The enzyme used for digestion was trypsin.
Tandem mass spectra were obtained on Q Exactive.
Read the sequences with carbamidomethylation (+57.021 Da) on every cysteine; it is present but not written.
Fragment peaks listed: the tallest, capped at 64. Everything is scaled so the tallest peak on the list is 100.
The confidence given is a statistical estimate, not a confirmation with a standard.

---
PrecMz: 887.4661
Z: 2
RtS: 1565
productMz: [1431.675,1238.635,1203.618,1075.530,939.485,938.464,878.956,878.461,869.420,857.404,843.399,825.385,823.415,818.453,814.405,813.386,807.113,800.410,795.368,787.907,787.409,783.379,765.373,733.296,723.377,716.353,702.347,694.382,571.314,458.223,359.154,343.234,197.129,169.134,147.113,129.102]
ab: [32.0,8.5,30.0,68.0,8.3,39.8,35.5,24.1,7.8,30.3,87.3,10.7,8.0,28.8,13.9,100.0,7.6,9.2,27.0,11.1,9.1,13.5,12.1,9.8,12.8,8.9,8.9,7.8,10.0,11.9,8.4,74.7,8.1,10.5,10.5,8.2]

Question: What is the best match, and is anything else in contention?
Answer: VTGEAIKHSQGEGHPVK
Posterior probability: 0.99

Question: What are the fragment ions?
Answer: 147.113 y1 | 343.234 y3 | 723.377 y7 | 938.464 y9 | 1075.530 y10 | 1203.618 y11 | 694.382 y13²⁺ | 787.409 y15²⁺ | 458.223 b5 | 571.314 b6 | 1431.675 b14 | 716.353 b14²⁺ | 814.405 b16²⁺ | 129.102 y1-H2O | 818.453 b8-H2O | 878.461 p-H2O²⁺ | 878.956 p-NH3²⁺ | 169.134 internal-PV-CO | 197.129 internal-PV | 359.154 internal-TGEA | 787.907 y15²⁺ M+1

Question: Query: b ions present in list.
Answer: b5, b6, b14 and b16.

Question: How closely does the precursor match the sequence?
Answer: theoretical_mz=887.4657; error=+0.4 ppm.